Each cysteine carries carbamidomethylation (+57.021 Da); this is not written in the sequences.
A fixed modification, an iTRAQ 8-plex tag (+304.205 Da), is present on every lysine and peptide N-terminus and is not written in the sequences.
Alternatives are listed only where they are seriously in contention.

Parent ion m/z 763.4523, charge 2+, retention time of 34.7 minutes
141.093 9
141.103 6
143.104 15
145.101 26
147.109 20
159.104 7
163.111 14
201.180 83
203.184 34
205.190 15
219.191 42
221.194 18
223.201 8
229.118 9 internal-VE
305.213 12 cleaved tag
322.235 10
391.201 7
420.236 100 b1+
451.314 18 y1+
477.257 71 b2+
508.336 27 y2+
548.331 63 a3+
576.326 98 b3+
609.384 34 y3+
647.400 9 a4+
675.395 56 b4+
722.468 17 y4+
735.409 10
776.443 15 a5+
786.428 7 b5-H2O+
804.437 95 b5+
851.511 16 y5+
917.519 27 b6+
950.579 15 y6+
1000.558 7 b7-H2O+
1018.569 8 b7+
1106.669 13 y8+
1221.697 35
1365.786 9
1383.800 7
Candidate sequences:
* DGVVEITGK, probability 99%
Elemental formula: C53[13C]14H116N16[15N]2O21; Calculated monoisotopic mass: 1524.8973 Da; Error: -4.7 ppm; Matched intensity: 66%; Bonds covered: 8 of 8; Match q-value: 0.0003

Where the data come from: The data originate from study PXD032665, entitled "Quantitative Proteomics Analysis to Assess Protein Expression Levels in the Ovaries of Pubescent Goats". The sample was sourced from Capra hircus. Experimental condition: strain: Anhui white goat; material: ovary; itraq mix: prepubertal and pubertal ovaries. The sample was digested using trypsin. The experiment used Q Exactive HF as its mass spectrometer.